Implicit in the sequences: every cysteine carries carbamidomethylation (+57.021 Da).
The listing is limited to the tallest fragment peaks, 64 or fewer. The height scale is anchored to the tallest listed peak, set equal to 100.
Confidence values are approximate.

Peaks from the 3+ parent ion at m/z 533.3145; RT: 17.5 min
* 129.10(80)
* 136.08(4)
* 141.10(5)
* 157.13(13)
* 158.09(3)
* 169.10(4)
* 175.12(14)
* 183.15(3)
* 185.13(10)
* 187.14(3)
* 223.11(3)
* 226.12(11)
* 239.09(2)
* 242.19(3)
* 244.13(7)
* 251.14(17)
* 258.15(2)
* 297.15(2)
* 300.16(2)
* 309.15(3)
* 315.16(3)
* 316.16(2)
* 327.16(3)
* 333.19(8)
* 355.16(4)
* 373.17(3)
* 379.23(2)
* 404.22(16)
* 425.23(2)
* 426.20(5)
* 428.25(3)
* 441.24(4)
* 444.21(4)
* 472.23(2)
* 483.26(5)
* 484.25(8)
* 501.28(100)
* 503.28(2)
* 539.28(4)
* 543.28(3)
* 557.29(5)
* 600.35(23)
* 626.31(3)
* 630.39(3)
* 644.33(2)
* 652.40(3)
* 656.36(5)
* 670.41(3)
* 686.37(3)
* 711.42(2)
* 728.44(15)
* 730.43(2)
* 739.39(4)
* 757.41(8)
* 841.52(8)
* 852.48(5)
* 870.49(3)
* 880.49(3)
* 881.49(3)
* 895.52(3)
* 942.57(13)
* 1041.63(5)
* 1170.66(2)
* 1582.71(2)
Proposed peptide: IADKEVTIKVPAGTR
Confidence: almost certain, 99%
Other possibilities: nothing close
Monoisotopic mass: 1596.9199 Da
Bonds covered: 12 of 14
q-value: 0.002
Source protein: von Willebrand factor A domain-containing protein 8 (VWA8, A3KMH1)
Organism: Homo sapiens
Order not fixed by the main ion series: I1-A2, G13-T14
Assignments: y5 = 501.28 | y6 = 600.35 | y5^2 = 251.14 | y4 = 404.22 | y7 = 728.44 | y1 = 175.12 | a2 = 157.13 | y9 = 942.57 | internal PAG = 226.12 | b2 = 185.13 | y5-NH3 = 484.25 | b7 = 757.41 | y3 = 333.19 | y8 = 841.52 | internal DK = 244.13 | b6 = 656.36 | internal PA-CO = 141.10 | y5-H2O = 483.26 | b5 = 557.29 | y10 = 1041.63 | b8-H2O = 852.48 | b7-H2O = 739.39 | internal DKE-H2O = 355.16 | b5-H2O = 539.28 | internal ADKE = 444.21 | internal PA = 169.10 | b8 = 870.49 | y1-NH3 = 158.09 | b4 = 428.25 | internal IK = 242.19 | internal ADK = 315.16 | internal DKE = 373.17 | internal PAGT = 327.16 | b3 = 300.16 | y3-NH3 = 316.16 | internal KE = 258.15 | y7-NH3 = 711.42

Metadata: The origin of the sample is Homo sapiens. The sample: treatment: bait MBTPS1 (S1P); extract: co-immunoprecipitation. Protein cleavage by trypsin. The measurements used TripleTOF 5600 as the mass spectrometer and HCD for fragmentation.